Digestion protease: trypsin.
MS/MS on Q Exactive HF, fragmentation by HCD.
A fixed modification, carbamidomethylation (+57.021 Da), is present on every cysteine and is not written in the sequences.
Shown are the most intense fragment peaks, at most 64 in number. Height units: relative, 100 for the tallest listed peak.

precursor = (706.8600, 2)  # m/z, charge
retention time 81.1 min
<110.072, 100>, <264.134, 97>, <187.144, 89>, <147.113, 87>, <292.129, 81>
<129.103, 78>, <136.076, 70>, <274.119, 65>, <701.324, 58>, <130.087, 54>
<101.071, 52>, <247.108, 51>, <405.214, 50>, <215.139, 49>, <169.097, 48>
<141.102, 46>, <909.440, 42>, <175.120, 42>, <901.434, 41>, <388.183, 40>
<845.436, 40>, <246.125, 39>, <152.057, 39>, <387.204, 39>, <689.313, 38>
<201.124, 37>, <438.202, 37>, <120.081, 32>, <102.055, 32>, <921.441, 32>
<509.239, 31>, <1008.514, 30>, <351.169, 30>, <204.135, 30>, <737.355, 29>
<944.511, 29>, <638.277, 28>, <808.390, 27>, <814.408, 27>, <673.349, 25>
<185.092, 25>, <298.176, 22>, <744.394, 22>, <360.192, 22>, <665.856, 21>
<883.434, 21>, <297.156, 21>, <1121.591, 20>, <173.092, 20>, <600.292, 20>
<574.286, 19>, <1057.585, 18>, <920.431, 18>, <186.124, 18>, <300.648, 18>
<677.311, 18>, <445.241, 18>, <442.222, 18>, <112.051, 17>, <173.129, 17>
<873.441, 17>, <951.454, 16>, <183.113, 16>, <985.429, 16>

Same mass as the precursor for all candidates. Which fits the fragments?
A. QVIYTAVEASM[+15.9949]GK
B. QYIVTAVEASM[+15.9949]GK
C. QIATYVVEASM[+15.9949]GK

Answer B: QYIVTAVEASM[+15.9949]GK. The b and y ions that match come to 9 for A, 13 for B and 7 for C.

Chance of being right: 99%
Peaks accounted for:
101.071  a1
102.055  immonium E
129.103  y1-18
130.087  y1-17
136.076  immonium Y
147.113  y1
186.124  y2-18
204.135  y2
264.134  a2
274.119  b2-18
292.129  b2
351.169  y3
387.204  b3-18
388.183  b3-17
405.214  b3
438.202  y4
445.241  y5-64
509.239  y5
574.286  y6-64
638.277  y6
673.349  y7-64
737.355  y7
744.394  y8-64
808.390  y8
845.436  y9-64
909.440  y9
944.511  y10-64
1008.514  y10
1057.585  y11-64
1121.591  y11